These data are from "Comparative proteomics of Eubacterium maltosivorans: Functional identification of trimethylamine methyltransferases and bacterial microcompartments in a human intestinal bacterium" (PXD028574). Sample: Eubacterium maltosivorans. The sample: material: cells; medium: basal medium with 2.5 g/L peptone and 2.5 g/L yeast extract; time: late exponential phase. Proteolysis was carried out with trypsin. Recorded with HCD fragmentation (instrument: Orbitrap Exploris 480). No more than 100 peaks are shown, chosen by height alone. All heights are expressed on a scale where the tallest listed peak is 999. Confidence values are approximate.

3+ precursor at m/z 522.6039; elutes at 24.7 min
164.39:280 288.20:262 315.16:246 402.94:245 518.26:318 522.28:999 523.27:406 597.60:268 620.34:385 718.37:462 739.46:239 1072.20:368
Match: KGAYVTPMSIDDLR
Probability: 0.90
Runners-up: n/a
PTMs: none
Elemental formula: C68H112N18O22S
Intensity explained: 32%
Bond coverage: 4 of 13
Observed mass: 1564.790 Da
Peak annotations: 288.20 -> y2 +LR; 518.26 -> y4 +DD; 718.37 -> y6 +SI; 620.34 -> b6